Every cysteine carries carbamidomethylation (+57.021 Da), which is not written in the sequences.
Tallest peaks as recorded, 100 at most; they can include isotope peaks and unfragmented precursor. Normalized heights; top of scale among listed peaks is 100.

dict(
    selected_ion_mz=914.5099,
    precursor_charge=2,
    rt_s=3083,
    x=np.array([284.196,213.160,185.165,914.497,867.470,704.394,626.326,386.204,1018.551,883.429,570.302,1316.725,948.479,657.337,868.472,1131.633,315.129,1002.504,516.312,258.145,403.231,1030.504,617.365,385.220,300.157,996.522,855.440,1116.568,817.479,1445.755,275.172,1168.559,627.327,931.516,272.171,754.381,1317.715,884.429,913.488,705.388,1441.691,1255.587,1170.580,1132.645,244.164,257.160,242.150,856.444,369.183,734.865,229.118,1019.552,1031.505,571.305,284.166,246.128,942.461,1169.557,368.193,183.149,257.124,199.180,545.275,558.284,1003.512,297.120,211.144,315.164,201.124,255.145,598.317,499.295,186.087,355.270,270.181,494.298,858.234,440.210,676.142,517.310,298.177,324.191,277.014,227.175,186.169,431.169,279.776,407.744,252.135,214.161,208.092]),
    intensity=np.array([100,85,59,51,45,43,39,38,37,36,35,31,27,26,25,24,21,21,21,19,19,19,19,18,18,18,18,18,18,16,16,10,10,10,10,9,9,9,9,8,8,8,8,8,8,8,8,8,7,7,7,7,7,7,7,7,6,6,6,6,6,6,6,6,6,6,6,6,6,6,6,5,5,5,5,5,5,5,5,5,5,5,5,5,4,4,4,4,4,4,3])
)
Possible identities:
1. LVAVEGQLSNISTLQQK - confident, 99%
Mods: none; Formula: C79H138N22O27; Precursor mass error: -2.7 ppm; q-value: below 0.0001; Protein match: ATP synthase F1 subunit gamma protein (LMXM_21_1770, E9AVH3); Precursor neutral mass: 1827.005 Da
Interpreted peaks:
a2	185.17
int GQ	186.09
a2 isotope	186.17
int LS	201.12
b2	213.16
b2 isotope	214.16
int VE	229.12
int QL	242.15
int QQ	257.12
y2-H2O	257.16
y2-NH3	258.15
int VAV	270.18
y2	275.17
b3	284.20
int EGQ-H2O	297.12
int AVE	300.16
int EGQ	315.13
int LSN	315.16
y3-H2O	385.22
y3-NH3	386.20
y3	403.23
b5-H2O	494.30
y4-NH3	499.30
y4	516.31
y5	617.37
y6	704.39
y7	817.48
y8	931.52
y9	1018.55
y9 isotope	1019.55
y10	1131.63
y10 isotope	1132.65
y12	1316.73
y13	1445.76

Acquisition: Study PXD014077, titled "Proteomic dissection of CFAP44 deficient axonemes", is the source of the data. Species: Leishmania mexicana MHOM/GT/2001/U1103. Sample conditions: strain: MHOM/GT/2001/U1103 Cas9 T7; material: flagellar skeletons (axonemes) of promastigotes; genotype: parental (Cas9 T7); extract: detergent- and salt-insoluble flagellar skeleton fraction. Protease used: trypsin. Fragmentation was carried out by HCD, with Q Exactive as the instrument.